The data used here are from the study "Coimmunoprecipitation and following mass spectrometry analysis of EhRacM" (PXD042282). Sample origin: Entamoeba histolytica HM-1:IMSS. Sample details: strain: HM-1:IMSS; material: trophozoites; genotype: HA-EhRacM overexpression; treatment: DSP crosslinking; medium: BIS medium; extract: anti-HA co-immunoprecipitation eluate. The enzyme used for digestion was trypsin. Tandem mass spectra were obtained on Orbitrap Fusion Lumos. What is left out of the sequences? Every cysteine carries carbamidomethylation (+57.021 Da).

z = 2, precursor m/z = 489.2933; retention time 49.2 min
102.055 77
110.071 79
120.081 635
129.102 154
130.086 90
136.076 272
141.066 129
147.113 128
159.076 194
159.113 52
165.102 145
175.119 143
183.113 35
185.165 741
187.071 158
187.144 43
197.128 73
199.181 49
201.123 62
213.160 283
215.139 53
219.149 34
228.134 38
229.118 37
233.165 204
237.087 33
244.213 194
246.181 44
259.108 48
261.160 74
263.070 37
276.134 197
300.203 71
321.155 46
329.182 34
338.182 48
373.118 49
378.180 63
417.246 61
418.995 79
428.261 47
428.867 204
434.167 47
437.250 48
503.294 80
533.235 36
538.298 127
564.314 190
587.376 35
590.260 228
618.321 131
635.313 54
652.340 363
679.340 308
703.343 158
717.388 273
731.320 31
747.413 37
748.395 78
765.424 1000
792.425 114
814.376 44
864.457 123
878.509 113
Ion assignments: y1 (175.119), y2 (338.182), y3 (437.250), y4 (538.298), y5 (652.340), y6 (765.424), y7 (878.509), b2 (213.160), y2-NH3 (321.155), y5-NH3 (635.313), y6-H2O (747.413), y6-NH3 (748.395), a2 (185.165), int(LNT) (329.182), Imm-Y (136.076)
Top hit: VILNTVYR
P(correct): 0.99
Competing matches: none close
Calculated monoisotopic mass: 976.5706 Da
Matched intensity: 38%
Cleavages seen: 7 of 7
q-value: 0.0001
From protein: acetyl-CoA carboxytransferase (EHI_082530, C4M6A4)
Location: 167-174
Neutral mass: 976.572 Da
Order taken from the database: none
Looks chimeric with: GEIDFGNVK, 2+, precursor 489.75. Ions: y1 (147.113), b2 (187.071), y2 (246.181), y4 (417.246), y5 (564.314), y6 (679.340), y7 (792.425)